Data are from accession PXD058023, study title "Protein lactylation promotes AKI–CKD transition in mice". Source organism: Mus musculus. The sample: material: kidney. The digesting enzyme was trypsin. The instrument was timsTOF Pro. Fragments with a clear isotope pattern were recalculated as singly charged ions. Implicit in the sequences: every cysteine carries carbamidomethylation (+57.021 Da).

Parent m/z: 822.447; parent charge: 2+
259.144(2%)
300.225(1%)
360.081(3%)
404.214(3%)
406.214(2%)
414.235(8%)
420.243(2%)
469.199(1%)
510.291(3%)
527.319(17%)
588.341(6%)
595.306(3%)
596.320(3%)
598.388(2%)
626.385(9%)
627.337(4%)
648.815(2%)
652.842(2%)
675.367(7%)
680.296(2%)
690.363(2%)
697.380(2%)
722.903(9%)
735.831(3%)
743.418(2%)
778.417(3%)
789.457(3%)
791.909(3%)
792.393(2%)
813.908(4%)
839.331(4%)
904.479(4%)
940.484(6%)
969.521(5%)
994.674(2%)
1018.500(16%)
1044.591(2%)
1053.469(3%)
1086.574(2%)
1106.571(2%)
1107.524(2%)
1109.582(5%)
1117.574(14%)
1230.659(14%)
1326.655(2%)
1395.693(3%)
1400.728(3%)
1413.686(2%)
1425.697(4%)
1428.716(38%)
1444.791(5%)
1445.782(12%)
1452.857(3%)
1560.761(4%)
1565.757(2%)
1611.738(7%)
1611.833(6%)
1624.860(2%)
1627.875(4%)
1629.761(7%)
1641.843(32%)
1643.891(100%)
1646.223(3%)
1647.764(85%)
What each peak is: {"404.214": "y3", "588.341": "y5", "675.367": "y6", "1018.500": "y9", "1117.574": "y10", "1230.659": "y11", "1444.791": "y12", "722.903": "y12++", "414.235": "b3", "527.319": "b4", "626.385": "b5", "969.521": "b8", "778.417": "y13-NH3++", "510.291": "b4-NH3", "1109.582": "b10-H2O", "598.388": "a5", "1643.891": "prec"}
Peptide: AQK[hydroxyisobutyryl]LVDDLSALQEK
Certainty: 90%
PTMs: hydroxyisobutyrylation on K3
Monoisotopic mass: 1642.8778 Da
Matched intensity: 44%
Bond coverage: 7 of 13
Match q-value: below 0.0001
Source protein: Nuclear mitotic apparatus protein 1 (Numa1, E9Q7G0)
Position in protein: 882-895
Precursor neutral mass: 1642.879 Da
Order not shown by the fragments: A1-Q2, D6-L8, A10-L11, Q12-K14